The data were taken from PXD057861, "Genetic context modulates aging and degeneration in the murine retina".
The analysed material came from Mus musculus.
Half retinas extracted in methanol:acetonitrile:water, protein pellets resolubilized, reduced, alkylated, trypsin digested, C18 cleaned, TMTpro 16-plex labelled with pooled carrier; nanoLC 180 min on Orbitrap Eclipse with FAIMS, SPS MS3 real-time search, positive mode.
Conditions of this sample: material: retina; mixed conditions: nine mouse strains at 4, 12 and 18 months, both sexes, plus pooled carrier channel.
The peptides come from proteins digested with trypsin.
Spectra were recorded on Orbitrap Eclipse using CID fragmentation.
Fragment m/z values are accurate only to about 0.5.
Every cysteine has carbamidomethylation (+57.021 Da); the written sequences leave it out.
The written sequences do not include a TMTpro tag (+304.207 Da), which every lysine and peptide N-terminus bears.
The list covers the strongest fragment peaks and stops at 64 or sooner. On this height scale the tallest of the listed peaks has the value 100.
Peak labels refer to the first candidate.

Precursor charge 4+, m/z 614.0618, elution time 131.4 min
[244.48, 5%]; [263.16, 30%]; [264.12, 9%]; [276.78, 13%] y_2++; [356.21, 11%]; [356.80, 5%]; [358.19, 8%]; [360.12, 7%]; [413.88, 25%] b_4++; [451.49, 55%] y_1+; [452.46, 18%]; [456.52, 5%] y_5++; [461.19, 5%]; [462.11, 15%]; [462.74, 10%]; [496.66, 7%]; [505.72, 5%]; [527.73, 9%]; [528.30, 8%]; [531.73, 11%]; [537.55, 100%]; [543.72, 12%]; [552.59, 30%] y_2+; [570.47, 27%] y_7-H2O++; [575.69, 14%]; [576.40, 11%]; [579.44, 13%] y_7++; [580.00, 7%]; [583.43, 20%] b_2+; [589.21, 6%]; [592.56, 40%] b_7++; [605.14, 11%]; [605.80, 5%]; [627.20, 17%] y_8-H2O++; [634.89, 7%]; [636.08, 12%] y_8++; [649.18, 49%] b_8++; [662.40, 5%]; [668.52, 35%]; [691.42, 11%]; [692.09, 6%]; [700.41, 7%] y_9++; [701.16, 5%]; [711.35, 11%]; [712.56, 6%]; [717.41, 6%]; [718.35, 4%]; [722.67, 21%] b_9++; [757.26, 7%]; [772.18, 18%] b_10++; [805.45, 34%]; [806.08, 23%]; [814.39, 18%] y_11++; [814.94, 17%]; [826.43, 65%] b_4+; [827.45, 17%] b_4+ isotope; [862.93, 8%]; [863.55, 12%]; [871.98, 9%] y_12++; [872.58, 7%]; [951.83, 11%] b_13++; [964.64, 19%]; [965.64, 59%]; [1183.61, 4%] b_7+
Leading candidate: FMQDPMEIFVDDETK
ID confidence: 0.99
PTMs: only the fixed ones; Molecular formula: C97[13C]14H171N19[15N]4O34S2; Theoretical neutral mass: 2452.2151 Da; Matched intensity: 44%; Backbone bonds with an ion: 10 of 14; Protein match: Spliceosome RNA helicase Ddx39b (Ddx39b, Q9Z1N5); Protein's organism: Mus musculus; Neutral mass: 2452.218 Da; Order not fixed by the main ion series: F1-M2, P5-M6, D11-E13